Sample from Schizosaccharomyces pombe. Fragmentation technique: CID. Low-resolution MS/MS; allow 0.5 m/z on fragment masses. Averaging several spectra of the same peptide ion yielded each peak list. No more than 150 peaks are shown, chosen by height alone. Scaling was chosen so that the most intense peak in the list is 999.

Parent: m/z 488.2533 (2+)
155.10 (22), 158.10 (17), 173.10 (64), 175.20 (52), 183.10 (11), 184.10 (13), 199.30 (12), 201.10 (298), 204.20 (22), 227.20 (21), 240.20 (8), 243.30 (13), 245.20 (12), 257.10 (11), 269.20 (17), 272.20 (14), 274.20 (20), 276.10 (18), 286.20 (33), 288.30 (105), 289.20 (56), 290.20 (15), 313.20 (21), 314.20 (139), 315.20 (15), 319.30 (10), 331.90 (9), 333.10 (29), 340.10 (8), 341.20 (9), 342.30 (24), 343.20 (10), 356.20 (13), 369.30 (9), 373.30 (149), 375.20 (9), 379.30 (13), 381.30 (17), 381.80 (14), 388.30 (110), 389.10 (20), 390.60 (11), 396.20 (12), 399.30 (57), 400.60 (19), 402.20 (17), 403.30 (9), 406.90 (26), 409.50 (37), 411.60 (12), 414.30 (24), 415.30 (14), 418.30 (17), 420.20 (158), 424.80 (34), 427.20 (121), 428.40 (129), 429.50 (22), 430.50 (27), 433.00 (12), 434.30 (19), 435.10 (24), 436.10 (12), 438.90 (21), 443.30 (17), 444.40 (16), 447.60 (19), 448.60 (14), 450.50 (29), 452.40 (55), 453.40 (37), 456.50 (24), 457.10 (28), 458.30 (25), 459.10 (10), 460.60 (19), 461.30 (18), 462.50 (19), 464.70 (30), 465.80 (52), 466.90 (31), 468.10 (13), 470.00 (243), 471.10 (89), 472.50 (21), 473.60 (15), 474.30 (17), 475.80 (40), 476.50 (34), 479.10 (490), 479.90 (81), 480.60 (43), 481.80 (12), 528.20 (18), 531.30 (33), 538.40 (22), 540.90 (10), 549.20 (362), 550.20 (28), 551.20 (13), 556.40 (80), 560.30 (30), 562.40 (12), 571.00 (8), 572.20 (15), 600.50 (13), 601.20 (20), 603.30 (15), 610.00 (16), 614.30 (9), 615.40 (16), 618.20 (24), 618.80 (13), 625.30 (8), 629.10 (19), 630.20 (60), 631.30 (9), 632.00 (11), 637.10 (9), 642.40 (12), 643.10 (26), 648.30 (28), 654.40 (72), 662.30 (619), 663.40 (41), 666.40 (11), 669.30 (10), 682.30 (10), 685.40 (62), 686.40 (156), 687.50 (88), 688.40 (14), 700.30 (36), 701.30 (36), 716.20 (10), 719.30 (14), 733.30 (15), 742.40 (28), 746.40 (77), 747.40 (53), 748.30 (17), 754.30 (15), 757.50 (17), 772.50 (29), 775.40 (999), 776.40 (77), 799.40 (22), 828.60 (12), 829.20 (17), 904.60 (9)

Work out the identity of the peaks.
204.20 = y2 +GK | 333.10 = y3 +E | 420.20 = y4 +S | 549.20 = y5 +E | 662.30 = y6 +L | 775.40 = y7 +I | 388.30 = y7^2 | 201.10 = b2 +AE | 314.20 = b3 +I | 427.20 = b4 +L | 556.40 = b5 +E | 772.50 = b7 +SE | 531.30 = y5-H2O | 173.10 = a2 | 286.20 = a3 | 479.10 = precursor-H2O^2 | 550.20 = y5 iso1 | 663.40 = y6 iso1 | 776.40 = y7 iso1

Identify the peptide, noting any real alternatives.
* AEILESEGK, probability 0.99

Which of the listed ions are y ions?
y2, y3, y4, y5, y6 and y7.

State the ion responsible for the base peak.
m/z 775.40 corresponds to y7, i.e. the last 7 residues (ILESEGK), charge 1+.

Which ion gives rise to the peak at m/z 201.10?
mz=201.10; ion=b2; description=the first 2 residues (AE), charge 1+